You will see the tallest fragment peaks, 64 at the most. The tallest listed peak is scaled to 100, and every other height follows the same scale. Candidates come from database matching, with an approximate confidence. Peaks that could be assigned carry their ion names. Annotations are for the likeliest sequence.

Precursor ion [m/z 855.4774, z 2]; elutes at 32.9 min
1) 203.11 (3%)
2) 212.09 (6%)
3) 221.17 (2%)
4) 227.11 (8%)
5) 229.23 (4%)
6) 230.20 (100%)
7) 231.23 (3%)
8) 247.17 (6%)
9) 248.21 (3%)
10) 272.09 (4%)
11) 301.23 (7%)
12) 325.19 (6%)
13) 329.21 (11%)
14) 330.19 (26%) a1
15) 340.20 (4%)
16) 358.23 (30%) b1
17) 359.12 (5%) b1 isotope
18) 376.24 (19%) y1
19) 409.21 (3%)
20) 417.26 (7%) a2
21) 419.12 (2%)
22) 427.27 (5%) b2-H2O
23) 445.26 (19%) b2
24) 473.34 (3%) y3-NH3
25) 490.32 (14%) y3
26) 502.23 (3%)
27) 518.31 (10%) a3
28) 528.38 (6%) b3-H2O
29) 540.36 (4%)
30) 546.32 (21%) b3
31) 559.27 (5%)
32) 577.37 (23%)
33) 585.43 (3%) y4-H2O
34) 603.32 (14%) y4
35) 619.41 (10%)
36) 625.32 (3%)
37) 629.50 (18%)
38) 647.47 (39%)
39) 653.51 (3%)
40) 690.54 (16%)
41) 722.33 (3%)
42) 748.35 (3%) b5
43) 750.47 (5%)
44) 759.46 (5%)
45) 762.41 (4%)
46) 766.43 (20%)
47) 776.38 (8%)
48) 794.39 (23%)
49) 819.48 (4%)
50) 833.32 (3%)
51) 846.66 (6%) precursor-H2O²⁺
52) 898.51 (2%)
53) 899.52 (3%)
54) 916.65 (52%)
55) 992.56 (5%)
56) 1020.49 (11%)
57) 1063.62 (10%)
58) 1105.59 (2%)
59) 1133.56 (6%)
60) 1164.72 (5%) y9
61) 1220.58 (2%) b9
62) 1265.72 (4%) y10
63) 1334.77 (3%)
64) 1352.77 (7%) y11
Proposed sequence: (tmt)-QSTDSYPVIGGK(tmt) [99%]
Monoisotopic mass: 1708.9401 Da; Backbone bonds with an ion: 7 of 11; Protein match: Nuclear factor of activated T-cells, cytoplasmic 1 (Nfatc1, O88942); Location: 602-613; Neutral mass: 1708.940 Da

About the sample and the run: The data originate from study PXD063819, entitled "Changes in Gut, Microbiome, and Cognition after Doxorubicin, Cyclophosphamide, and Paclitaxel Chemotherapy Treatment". Sample from Mus musculus. Protein digestion was performed with trypsin. For these measurements the instrument was Orbitrap Eclipse. Fragment m/z values are accurate only to about 0.5.